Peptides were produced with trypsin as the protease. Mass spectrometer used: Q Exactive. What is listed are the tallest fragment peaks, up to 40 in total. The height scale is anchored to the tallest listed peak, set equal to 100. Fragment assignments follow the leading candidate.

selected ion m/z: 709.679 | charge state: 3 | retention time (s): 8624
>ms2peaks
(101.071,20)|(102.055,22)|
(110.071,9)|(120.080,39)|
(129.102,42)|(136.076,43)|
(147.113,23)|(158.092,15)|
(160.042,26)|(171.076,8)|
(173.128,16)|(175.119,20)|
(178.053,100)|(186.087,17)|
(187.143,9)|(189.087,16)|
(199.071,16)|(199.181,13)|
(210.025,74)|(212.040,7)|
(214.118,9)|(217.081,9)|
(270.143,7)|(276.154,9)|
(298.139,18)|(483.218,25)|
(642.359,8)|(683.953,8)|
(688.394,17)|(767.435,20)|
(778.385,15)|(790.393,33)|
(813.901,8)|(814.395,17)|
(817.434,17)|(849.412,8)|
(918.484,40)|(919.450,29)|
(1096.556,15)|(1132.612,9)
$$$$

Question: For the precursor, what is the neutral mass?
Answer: (m/z − 1.00728) × 3 = 2126.015 Da.

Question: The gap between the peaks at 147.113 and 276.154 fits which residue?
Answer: Observed difference: 129.041. Matching residue: glutamate (E). Residue mass: 129.043.

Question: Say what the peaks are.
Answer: 147.113 y1, 276.154 y2, 688.394 y6, 817.434 y7, 918.484 y8, 1132.612 y10, 778.385 y13^2+, 813.901 y14^2+, 849.412 y15^2+, 217.081 b2, 129.102 y1-18, 199.071 b2-18, 298.139 b3-18, 483.218 b5-18, 102.055 a1, 189.087 a2, 120.080 imm(F)

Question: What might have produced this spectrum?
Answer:
  ESVNAAFEM[Oxidation]TLTEGNKLEK [0.99]

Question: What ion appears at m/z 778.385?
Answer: m/z 778.385 is identified as y13^2+, representing the last 13 residues (FEMTLTEGNKLEK), charge 2+.

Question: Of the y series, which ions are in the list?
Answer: y1, y2, y6, y7, y8, y10, y13, y14 and y15.